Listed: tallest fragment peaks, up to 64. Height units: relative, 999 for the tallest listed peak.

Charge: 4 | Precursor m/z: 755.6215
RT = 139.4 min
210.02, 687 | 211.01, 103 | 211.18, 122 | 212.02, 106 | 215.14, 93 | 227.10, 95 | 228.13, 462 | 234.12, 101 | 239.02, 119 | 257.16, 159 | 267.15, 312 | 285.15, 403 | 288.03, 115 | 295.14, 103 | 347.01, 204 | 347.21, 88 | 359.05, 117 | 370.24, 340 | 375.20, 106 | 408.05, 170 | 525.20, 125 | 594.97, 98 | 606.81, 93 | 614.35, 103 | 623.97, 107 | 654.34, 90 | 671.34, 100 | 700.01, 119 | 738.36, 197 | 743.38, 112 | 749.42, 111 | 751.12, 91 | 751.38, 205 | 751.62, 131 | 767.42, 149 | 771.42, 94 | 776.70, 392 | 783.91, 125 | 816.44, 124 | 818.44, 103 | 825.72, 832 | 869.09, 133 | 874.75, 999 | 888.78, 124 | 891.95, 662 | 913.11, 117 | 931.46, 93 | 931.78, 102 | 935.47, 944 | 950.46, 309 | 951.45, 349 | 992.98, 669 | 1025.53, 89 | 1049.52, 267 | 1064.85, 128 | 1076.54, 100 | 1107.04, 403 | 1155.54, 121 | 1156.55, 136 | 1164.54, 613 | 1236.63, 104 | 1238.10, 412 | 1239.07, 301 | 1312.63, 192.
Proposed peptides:
* GIGGIFFDDLDSPSKEEVFRFVQSCAR (0.99)
Modifications: none
Elemental formula: C135H203N35O42S
Monoisotopic mass: 3018.4546 Da
Error: +0.8 ppm
Matched intensity: 61%
Bonds covered: 13 of 26
Source protein: Oxygen-dependent coproporphyrinogen-III oxidase, mitochondrial (CPOX, P36551)
Protein's organism: Homo sapiens
Stretches of unproven order: G1-I2, P13-E16, V18-R27
Peak annotations:
b3	228.13
a4	257.16
b4-H2O	267.15
b4	285.15
int. FF	295.14
int. FVQ	375.20
int. FFDD	525.20
y15+++	594.97
y10++	606.81
y16+++	623.97
y11++	671.34
y18+++	700.01
y19+++	738.36
precursor-H2O++++	751.12
y20+++	776.70
y21+++	825.72
y22+++	874.75
y15++	891.95
y16++	935.47
y25+++	950.46
y17++	992.98
y18++	1049.52
y19++	1107.04
y20-H2O++	1155.54
y20++	1164.54
y21++	1238.10

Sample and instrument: The study covers Homo sapiens and Mus musculus. Proteins were proteolysed with trypsin. Instrument | Q Exactive.